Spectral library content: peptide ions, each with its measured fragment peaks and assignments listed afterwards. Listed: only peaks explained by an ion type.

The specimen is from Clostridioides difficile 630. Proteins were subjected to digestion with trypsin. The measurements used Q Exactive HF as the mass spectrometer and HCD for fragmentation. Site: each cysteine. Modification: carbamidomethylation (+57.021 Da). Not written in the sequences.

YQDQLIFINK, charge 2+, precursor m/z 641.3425
120.081:7 [imm. F]
129.102:15 [y1-H2O]
130.087:5 [y1-NH3]
136.076:100 [imm. Y]
147.113:9 [y1]
244.094:16 [internal QD]
244.130:6 [y2-NH3]
261.157:34 [y2]
275.103:10 [b2-NH3]
292.129:17 [b2]
374.241:16 [y3]
407.158:7 [b3]
521.309:27 [y4]
634.395:14 [y5]
747.477:6 [y6]
990.564:19 [y8]
1101.589:5 [y9-NH3]
Reliability: very high, 99%

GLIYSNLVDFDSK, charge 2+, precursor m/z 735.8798
120.081:30 [imm. F]
129.103:37 [y1-H2O]
130.087:27 [y1-NH3]
136.076:83 [imm. Y]
143.118:84 [a2]
147.113:32 [y1]
171.113:49 [b2]
202.083:9 [internal SN]
234.145:69 [y2]
284.197:46 [b3]
315.165:17 [internal SNL]
349.172:29 [y3]
414.234:8 [internal SNLV]
478.229:22 [y4-H2O]
496.239:51 [y4]
611.268:95 [y5]
710.334:65 [y6]
823.424:31 [y7]
920.442:7 [y8-NH3]
937.460:43 [y8]
1006.475:8 [y9-H2O]
1024.493:100 [y9]
1169.545:9 [y10-H2O]
1187.560:88 [y10]
Reliability: very high, 99%